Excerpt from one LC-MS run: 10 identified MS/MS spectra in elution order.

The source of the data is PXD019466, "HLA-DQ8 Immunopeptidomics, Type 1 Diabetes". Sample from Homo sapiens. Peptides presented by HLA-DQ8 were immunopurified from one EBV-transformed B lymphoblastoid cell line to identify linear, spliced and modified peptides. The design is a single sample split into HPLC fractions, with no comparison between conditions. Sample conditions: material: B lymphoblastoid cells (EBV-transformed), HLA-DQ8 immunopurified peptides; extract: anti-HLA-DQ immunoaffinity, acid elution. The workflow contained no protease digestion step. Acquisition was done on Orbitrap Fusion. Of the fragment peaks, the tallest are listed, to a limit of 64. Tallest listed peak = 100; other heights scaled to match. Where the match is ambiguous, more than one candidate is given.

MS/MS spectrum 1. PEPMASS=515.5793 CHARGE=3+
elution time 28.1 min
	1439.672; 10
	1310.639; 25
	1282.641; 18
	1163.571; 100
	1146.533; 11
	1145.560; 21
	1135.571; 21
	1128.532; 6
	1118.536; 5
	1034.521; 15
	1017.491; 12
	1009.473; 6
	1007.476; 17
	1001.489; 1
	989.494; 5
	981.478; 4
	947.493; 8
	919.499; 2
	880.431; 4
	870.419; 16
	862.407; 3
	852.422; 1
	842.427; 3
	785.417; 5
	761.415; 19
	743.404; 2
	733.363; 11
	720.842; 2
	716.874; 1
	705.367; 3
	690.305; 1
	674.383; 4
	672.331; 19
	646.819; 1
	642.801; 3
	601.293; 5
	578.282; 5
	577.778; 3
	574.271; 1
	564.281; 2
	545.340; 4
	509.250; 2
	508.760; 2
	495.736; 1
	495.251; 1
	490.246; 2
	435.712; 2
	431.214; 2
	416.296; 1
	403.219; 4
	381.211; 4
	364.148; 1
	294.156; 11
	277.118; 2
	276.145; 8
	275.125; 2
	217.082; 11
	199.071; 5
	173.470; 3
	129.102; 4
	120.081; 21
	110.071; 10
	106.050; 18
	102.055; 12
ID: GVHHFARAASEFES, probability 0.99
Mods: none
Peak annotations:
102.055 imm(E)
106.050 y1
110.071 imm(H)
120.081 imm(F)
129.102 a2
217.082 y2-H2O
275.125 int. HH
276.145 b3-H2O
277.118 int. EF
294.156 b3
364.148 y3-H2O
403.219 b7^2+
431.214 b4
508.760 b10-H2O^2+
509.250 b10-NH3^2+
578.282 b5
646.819 b12-H2O^2+
919.499 a9
947.493 b9
1017.491 b10-NH3
1034.521 b10
1135.571 a11
1145.560 b11-H2O
1146.533 b11-NH3
1163.571 b11
1282.641 a12
1310.639 b12
1439.672 b13

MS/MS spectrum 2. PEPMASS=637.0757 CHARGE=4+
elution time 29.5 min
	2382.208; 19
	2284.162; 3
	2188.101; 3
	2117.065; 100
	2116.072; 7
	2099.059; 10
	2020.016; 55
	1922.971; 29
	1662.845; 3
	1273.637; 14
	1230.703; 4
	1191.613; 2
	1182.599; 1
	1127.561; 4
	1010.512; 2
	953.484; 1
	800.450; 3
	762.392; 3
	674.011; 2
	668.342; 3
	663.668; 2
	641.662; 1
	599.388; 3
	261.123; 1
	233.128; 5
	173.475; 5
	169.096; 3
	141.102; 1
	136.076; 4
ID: YPPAPPPYSETDSQASRERRLK, probability 0.90
Mods: none
Peak annotations:
136.076 imm(Y)
141.102 int. PA-CO
169.096 int. PA
233.128 a2
261.123 b2
641.662 y16^3+
674.011 y17^3+
762.392 y20^3+
1010.512 y17^2+
1182.599 y21-H2O^2+
1191.613 y21^2+
1230.703 y10
1662.845 y14
1922.971 y16
2020.016 y17
2099.059 y18-H2O
2117.065 y18
2188.101 y19
2382.208 y21

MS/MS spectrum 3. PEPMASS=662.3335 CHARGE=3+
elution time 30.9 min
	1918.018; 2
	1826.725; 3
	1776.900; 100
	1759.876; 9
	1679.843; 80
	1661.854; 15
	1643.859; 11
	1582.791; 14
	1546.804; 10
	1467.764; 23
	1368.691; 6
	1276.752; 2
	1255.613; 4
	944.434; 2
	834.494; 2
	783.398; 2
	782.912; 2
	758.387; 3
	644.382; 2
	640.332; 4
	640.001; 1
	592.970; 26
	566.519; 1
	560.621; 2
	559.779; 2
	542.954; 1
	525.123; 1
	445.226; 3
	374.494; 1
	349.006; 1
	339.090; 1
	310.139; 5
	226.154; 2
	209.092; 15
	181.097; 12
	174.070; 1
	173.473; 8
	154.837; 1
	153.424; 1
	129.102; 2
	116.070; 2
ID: [Gln->pyro-Glu]-QPPPDVLHAERTQRDKD, probability 0.90
Mods: cyclisation to pyroglutamate on the N-terminus
Peak annotations:
181.097 a2
209.092 b2
310.139 int. PPD
559.779 y9^2+
560.621 y14^3+
592.970 y15^3+
1255.613 y10
1368.691 y11
1467.764 y12
1582.791 y13
1679.843 y14
1759.876 y15-NH3
1776.900 y15

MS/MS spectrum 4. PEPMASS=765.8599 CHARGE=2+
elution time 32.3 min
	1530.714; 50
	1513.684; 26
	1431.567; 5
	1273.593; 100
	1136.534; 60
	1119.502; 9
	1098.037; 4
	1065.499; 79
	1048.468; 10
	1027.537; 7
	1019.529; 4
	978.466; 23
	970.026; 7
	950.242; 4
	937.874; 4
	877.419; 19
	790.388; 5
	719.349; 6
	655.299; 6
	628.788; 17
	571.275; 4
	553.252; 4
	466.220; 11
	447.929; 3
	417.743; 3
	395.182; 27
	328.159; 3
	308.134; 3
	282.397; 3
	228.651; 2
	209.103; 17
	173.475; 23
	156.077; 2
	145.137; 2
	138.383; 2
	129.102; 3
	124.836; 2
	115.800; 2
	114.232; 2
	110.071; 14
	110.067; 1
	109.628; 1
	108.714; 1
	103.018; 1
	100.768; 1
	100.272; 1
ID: WAHASTSAMADRIN, probability 0.99
Mods: none
Peak annotations:
110.071 imm(H)
209.103 int. AH
395.182 b3
466.220 b4
553.252 b5
628.788 y12-NH3^2+
719.349 y6
790.388 y7
877.419 y8
978.466 y9
1048.468 y10-NH3
1065.499 y10
1119.502 y11-NH3
1136.534 y11
1273.593 y12
1530.714 precursor

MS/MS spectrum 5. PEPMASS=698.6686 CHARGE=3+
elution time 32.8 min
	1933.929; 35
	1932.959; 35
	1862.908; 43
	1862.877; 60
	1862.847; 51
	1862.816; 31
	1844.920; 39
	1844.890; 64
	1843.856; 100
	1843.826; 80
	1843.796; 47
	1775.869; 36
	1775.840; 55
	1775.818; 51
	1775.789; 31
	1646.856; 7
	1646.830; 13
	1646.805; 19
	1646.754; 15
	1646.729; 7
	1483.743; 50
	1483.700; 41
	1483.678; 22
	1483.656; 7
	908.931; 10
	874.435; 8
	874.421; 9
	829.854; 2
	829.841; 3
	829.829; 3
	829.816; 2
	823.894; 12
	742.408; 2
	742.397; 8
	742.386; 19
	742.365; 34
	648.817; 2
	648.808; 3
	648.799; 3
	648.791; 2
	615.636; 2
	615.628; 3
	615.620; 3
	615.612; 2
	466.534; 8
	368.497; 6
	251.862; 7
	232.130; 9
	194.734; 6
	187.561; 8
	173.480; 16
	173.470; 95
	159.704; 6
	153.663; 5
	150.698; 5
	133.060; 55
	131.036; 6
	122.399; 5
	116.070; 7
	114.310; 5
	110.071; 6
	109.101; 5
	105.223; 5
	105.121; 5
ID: [Gln->pyro-Glu]-QPTKRPEGRTYADYESVN, probability 0.90
Mods: cyclisation to pyroglutamate on the N-terminus
Peak annotations:
133.060 y1
232.130 y2
742.365 b13^2+
823.894 b14^2+
1483.656 y13-NH3
1483.743 b13
1646.805 b14
1775.840 b15
1844.890 b16-H2O
1862.877 b16

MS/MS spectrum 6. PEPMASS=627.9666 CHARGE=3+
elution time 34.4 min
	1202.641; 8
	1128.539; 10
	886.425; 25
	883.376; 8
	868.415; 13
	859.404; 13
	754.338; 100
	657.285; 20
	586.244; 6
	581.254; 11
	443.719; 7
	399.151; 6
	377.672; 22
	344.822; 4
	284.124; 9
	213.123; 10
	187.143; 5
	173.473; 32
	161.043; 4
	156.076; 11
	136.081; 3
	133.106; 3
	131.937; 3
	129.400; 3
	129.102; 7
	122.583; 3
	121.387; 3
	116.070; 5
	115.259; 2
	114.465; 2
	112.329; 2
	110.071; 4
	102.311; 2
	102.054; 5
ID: VNDKVENSLEPADDTVH, probability 0.90
Mods: none
Peak annotations:
102.054 imm(E)
110.071 imm(H)
156.076 y1
284.124 int. PAD
377.672 y7^2+
399.151 int. PADD
443.719 b8^2+
586.244 y5
657.285 y6
754.338 y7
868.415 b8-H2O
883.376 y8
886.425 b8
1128.539 b10

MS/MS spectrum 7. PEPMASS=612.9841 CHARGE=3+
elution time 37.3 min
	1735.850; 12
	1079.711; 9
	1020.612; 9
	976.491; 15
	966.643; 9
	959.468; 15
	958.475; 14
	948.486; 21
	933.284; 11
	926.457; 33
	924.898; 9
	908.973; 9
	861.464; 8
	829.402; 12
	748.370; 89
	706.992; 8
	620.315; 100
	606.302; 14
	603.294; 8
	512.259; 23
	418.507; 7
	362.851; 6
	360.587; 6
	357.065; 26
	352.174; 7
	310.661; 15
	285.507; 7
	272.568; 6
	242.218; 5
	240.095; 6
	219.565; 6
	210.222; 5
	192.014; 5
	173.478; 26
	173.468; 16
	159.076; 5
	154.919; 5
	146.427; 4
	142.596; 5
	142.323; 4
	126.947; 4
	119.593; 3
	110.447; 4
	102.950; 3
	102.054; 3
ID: SYRAQPSVSLGAPYRGQ, probability 0.90
Mods: none
Peak annotations:
310.661 y5^2+
352.174 b6^2+
603.294 y5-NH3
606.302 b5
620.315 y5
748.370 y7
861.464 y8
948.486 y9
958.475 b9-H2O
959.468 b9-NH3
976.491 b9

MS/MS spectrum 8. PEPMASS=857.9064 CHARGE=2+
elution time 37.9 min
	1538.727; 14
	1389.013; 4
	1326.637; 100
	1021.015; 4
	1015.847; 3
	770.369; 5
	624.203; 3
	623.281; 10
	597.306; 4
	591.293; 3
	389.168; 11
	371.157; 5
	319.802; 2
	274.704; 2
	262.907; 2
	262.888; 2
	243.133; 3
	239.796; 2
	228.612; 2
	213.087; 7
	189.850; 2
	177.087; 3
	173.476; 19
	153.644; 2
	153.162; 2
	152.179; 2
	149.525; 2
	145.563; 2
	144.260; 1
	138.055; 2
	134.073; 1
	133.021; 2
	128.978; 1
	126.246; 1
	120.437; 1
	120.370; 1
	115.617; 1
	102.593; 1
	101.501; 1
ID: IENEHIRATFDPDTG, probability 0.90
Mods: none
Peak annotations:
177.087 y2
213.087 int. DP
243.133 b2
371.157 y4-H2O
389.168 y4
597.306 b10-H2O^2+
623.281 b5
1326.637 b11
1538.727 b13

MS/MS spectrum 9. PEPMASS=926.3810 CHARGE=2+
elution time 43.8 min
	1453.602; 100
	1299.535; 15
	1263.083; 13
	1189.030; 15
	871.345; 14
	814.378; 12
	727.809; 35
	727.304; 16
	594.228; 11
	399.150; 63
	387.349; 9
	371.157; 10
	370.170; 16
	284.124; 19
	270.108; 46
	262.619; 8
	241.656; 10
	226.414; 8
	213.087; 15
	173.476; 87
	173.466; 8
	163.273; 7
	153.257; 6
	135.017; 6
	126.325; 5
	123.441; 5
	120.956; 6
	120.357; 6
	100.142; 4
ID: DPGEPGEAEVQEEDHDV, probability 0.90
Mods: none
Peak annotations:
213.087 b2
270.108 b3
284.124 int. PGE
370.170 y3
371.157 a4
399.150 b4
727.304 y13^2+
871.345 y7
1299.535 y11
1453.602 y13

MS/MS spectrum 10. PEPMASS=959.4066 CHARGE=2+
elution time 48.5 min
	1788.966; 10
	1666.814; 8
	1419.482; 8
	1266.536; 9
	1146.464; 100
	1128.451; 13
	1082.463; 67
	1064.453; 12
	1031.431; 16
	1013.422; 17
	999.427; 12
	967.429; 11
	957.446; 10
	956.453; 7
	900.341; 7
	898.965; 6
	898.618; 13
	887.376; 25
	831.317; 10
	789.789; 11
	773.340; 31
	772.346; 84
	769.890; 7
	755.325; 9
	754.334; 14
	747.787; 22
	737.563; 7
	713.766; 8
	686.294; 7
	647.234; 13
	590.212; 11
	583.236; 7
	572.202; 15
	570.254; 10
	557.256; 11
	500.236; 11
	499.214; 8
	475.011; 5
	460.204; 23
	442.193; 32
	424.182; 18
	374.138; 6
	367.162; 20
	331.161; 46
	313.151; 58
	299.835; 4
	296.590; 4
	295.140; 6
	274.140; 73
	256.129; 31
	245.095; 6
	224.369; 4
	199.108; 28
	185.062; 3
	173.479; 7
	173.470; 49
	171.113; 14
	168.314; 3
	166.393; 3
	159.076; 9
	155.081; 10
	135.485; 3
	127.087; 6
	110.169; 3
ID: M[Oxidation]PESEGPSSLDPSQEGPTG, probability 0.99
Mods: oxidation on M1
Peak annotations:
127.087 int. GP-CO
155.081 int. GP
159.076 y2-H2O
171.113 int. PT-CO
199.108 int. PT
245.095 b2
256.129 y3-H2O
274.140 y3
313.151 y4-H2O
331.161 y4
374.138 b3
442.193 y5-H2O
460.204 y5
499.214 int. PSQEG
500.236 int. PSSLD
570.254 y6-H2O
572.202 b5-H2O
583.236 b6-CH4SO
590.212 b5
647.234 b6
754.334 y8-H2O
755.325 y8-NH3
772.346 y8
831.317 b8
887.376 y9
900.341 b9-H2O
967.429 b10-CH4SO
1013.422 b10-H2O
1031.431 b10
1082.463 b11-CH4SO
1128.451 b11-H2O
1146.464 b11